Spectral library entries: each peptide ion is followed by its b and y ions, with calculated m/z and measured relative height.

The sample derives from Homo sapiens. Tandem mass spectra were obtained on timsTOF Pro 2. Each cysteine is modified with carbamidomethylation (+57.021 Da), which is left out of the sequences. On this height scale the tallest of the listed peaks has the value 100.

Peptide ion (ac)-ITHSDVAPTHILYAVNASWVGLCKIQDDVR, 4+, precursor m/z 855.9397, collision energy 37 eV
(551.270,100) <b10(2+)>
(887.960,85) <b16(2+)>
(930.475,80) <y16(2+)>
(965.994,50) <y17(2+)>
(1101.532,67) <b10>

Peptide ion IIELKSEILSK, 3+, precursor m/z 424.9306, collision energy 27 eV
(347.229,96) <y3>
(356.218,59) <b3>
(459.287,61) <y8(2+)>
(460.313,100) <y4>
(589.356,94) <y5>
(597.397,51) <b5>
(676.388,20) <y6>
(804.483,98) <y7>
(917.567,20) <y8>
(1046.609,63) <y9>

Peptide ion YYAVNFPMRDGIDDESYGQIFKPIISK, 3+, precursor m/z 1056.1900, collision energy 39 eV
(327.134,24) <b2>
(460.313,89) <y4>
(557.366,43) <y5>
(611.282,39) <b5>
(685.461,37) <y6>
(812.933,100) <y14(2+)>
(832.529,80) <y7>
(870.446,89) <y15(2+)>
(955.499,85) <y17(2+)>
(1018.938,19) <b17(2+)>
(1111.478,20) <b19(2+)>
(1130.693,48) <y10>
(1168.020,22) <b20(2+)>
(1205.110,70) <y21(2+)>
(1420.718,94) <y25(2+)>
(1542.705,19) <b13>

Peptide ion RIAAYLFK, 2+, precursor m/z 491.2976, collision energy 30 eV
(294.181,31) <y2>
(341.230,28) <b3>
(407.265,25) <y3>
(412.267,100) <b4>
(570.329,6) <y4>
(575.330,86) <b5>
(688.414,69) <b6>
(712.403,22) <y6>
(835.482,39) <b7>

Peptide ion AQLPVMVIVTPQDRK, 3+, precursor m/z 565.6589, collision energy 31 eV
(303.214,48) <y2>
(313.187,11) <b3>
(322.180,34) <y5(2+)>
(418.241,89) <y3>
(478.780,30) <y8(2+)>
(509.308,40) <b5>
(593.834,31) <y10(2+)>
(640.349,46) <b6>
(643.352,100) <y5>
(643.368,53) <y11(2+)>
(691.895,56) <y12(2+)>
(739.417,27) <b7>
(744.400,64) <y6>
(748.437,27) <y13(2+)>
(843.468,77) <y7>
(956.552,35) <y8>
(1055.621,29) <y9>
(1186.661,44) <y10>
(1285.730,12) <y11>

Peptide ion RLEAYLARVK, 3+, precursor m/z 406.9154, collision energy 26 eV
(270.192,29) <b2>
(293.705,60) <y5(2+)>
(399.235,58) <b3>
(402.282,11) <y3>
(409.232,47) <b7(2+)>
(470.272,100) <b4>
(473.319,95) <y4>
(487.283,72) <b8(2+)>
(586.404,71) <y5>
(633.336,30) <b5>
(746.420,45) <b6>
(749.467,11) <y6>
(820.504,56) <y7>

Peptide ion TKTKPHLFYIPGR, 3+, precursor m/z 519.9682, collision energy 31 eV
(230.150,53) <b2>
(329.193,31) <y3>
(331.198,64) <b3>
(442.277,29) <y4>
(501.780,100) <y8(2+)>
(550.306,76) <y9(2+)>
(605.341,68) <y5>
(663.882,68) <b11(2+)>
(728.925,47) <y12(2+)>
(752.409,41) <y6>
(865.493,54) <y7>
(1002.552,41) <y8>
(1099.605,11) <y9>

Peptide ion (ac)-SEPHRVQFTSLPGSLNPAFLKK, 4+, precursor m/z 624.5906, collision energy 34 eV
(259.092,26) <b2>
(275.208,26) <y2>
(374.690,11) <b6(2+)>
(512.254,100) <b8(2+)>
(535.360,30) <y4>
(586.345,66) <y11(2+)>
(606.294,82) <b10(2+)>
(606.397,53) <y5>
(649.305,67) <b5>
(662.836,75) <b11(2+)>
(703.450,23) <y6>
(748.374,45) <b6>
(876.432,39) <b7>
(1074.631,51) <y10>
(1211.580,45) <b10>
(1324.664,28) <b11>

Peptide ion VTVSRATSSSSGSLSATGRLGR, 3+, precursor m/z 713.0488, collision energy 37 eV
(365.720,100) <y7(2+)>
(409.236,61) <y8(2+)>
(465.778,74) <y9(2+)>
(509.294,28) <y10(2+)>
(537.804,85) <y11(2+)>
(543.325,49) <b5>
(558.347,39) <y5>
(560.783,89) <b12(2+)>
(659.395,49) <y6>
(715.410,68) <b7>
(762.392,36) <y16(2+)>
(797.911,54) <y17(2+)>
(817.464,54) <y8>
(1063.538,30) <b11>
(1207.591,68) <b13>
(1320.675,66) <b14>

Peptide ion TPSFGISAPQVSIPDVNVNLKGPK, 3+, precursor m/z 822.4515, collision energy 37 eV
(286.140,12) <b3>
(301.187,12) <y3>
(429.282,8) <y4>
(435.264,18) <y8(2+)>
(484.798,45) <y9(2+)>
(542.366,15) <y5>
(590.838,78) <y11(2+)>
(603.314,18) <b6>
(647.380,25) <y12(2+)>
(656.409,29) <y6>
(690.346,39) <b7>
(761.383,59) <b8>
(852.986,17) <y16(2+)>
(869.520,8) <y8>
(888.504,34) <y17(2+)>
(932.020,38) <y18(2+)>
(968.589,9) <y9>
(986.494,46) <b10>
(1083.616,16) <y10>
(1172.595,12) <b12>
(1180.668,100) <y11>
(1182.650,18) <y23(2+)>
(1285.679,16) <b13>
(1293.753,17) <y12>
(1380.785,40) <y13>

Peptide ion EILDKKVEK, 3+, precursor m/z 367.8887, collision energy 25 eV
(276.155,32) <y2>
(316.211,41) <y5(2+)>
(356.218,100) <b3>
(373.724,32) <y6(2+)>
(375.224,45) <y3>
(486.808,39) <y8(2+)>
(503.319,34) <y4>
(599.340,11) <b5>
(631.414,38) <y5>
(746.441,46) <y6>

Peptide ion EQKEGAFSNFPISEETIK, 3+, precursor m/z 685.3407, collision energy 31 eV
(258.108,59) <b2>
(260.197,67) <y2>
(361.245,34) <y3>
(386.203,39) <b3>
(395.690,58) <b7(2+)>
(458.753,100) <y8(2+)>
(490.287,80) <y4>
(496.228,88) <b9(2+)>
(515.246,46) <b4>
(532.287,34) <y9(2+)>
(569.762,70) <b10(2+)>
(619.330,57) <y5>
(643.305,28) <b6>
(706.359,13) <y12(2+)>
(706.362,13) <y6>
(819.446,58) <y7>
(916.499,67) <y8>
(991.448,34) <b9>
(1063.567,59) <y9>
(1138.516,32) <b10>
(1264.642,13) <y11>

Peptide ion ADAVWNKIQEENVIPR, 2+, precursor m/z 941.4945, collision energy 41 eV
(258.108,100) <b3>
(272.172,81) <y2>
(357.177,36) <b4>
(385.256,52) <y3>
(543.256,30) <b5>
(598.367,39) <y5>
(657.299,13) <b6>
(727.410,28) <y6>
(856.452,64) <y7>
(898.478,30) <b8>
(984.511,45) <y8>
(1097.595,59) <y9>
(1225.690,30) <y10>
(1284.622,36) <b11>
(1339.733,14) <y11>
(1497.733,12) <b13>
(1525.812,30) <y12>